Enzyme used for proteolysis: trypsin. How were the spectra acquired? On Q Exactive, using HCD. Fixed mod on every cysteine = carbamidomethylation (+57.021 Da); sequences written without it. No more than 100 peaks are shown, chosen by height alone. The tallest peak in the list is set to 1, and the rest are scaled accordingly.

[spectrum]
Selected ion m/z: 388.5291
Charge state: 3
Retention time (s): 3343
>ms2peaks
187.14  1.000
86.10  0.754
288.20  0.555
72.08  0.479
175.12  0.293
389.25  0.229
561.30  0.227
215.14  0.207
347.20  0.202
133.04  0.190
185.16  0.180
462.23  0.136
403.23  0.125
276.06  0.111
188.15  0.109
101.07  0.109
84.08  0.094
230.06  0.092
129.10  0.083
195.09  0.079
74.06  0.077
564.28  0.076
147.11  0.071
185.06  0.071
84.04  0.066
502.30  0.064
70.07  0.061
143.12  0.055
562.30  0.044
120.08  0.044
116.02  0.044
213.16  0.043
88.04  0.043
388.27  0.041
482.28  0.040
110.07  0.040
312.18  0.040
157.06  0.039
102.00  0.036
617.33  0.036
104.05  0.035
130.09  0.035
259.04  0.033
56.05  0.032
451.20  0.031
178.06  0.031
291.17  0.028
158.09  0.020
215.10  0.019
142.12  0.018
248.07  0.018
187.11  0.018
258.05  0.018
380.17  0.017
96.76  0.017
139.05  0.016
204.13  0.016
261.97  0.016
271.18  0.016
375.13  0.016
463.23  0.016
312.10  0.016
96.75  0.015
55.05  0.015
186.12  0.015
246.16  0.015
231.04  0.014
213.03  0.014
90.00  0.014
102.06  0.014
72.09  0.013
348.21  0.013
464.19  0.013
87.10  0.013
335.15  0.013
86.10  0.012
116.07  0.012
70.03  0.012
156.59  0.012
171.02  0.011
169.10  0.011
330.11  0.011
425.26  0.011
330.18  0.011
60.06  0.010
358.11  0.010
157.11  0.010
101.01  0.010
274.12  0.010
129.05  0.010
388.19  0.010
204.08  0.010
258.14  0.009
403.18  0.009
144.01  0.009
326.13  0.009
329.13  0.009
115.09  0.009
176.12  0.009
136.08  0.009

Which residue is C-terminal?
R, that is, arginine.

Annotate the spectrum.
84.04 = imm Q-17; 86.10 = imm L/I; 87.10 = imm L/I 13C; 88.04 = imm D; 101.07 = imm Q; 104.05 = imm M; 110.07 = imm H; 156.59 = y2^2+; 157.11 = y1-18; 158.09 = y1-17; 175.12 = y1; 176.12 = y1 13C; 195.09 = b2; 312.18 = y2; 326.13 = b3; 425.26 = y3; 482.28 = y4

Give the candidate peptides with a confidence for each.
GHMQDLGLHR
Confidence: 0.90

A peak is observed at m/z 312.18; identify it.
The ion y2 accounts for m/z 312.18: the last 2 residues (HR), charge 1+.

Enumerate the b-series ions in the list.
b2 and b3.

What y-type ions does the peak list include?
y1, y2, y3 and y4.